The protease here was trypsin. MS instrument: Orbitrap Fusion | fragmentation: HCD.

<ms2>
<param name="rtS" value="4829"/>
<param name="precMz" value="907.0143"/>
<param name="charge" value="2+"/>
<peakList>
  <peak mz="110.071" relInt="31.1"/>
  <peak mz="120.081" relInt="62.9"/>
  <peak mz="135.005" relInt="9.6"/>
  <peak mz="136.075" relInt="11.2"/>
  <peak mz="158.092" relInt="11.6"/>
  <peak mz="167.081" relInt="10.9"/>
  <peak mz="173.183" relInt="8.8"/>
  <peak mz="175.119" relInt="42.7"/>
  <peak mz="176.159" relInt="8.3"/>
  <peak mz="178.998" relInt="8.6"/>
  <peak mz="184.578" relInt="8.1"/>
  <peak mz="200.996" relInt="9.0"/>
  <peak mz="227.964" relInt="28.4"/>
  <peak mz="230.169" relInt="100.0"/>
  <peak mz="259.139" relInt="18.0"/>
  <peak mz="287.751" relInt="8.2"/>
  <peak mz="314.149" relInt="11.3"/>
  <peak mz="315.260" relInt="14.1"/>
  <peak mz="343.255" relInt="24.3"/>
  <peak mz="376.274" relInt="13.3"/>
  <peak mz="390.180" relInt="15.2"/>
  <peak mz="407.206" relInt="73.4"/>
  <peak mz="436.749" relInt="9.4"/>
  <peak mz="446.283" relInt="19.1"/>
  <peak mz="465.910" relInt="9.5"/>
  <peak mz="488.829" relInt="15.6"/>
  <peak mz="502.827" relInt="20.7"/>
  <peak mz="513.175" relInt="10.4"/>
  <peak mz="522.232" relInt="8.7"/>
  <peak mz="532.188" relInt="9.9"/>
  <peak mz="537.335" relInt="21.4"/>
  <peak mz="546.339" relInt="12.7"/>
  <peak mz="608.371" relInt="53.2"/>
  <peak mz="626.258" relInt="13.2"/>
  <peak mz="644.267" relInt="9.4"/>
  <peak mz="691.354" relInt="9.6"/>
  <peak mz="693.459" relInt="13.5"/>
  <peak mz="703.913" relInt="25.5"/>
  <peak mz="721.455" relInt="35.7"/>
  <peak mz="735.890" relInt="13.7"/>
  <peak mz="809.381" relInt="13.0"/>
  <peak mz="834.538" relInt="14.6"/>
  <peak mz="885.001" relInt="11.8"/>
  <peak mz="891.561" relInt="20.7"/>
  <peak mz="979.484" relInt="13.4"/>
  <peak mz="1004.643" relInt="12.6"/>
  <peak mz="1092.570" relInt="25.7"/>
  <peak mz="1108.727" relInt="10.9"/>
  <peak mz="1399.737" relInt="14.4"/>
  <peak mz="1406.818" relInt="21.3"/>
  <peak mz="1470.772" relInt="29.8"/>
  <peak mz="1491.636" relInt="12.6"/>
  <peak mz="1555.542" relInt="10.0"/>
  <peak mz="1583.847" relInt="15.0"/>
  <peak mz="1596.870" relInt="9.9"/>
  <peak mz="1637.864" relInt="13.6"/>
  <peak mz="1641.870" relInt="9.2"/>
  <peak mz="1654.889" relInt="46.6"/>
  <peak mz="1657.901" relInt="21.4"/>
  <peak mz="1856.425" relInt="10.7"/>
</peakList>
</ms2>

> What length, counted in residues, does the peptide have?
Number of residues: 14.

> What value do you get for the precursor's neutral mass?
It comes to 1812.014 Da, via (m/z − 1.00728) × 2.

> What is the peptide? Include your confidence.
[+229.1629]-IAH[+57.0215]LLGLSVTDMTR [90%]

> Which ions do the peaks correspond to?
{"cleaved tag": 230.17, "y3+": 407.21, "b3+": 608.37, "y1+": 175.12, "b4+": 721.46, "imm. H": 110.07, "y13+": 1470.77, "y10+": 1092.57, "b11++": 703.91, "b1+": 343.26, "b8-H2O++": 537.34, "b11+": 1406.82, "b6+": 891.56, "b7++": 502.83, "y2-NH3+": 259.14, "y3-NH3+": 390.18, "b5+": 834.54, "y12+": 1399.74, "a1+": 315.26, "y13++": 735.89, "a4+": 693.46, "y9+": 979.48, "y7+": 809.38, "b8++": 546.34, "b7+": 1004.64, "y1-NH3+": 158.09, "y4+": 522.23}

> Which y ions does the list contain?
y1, y3, y4, y7, y9, y10, y12 and y13.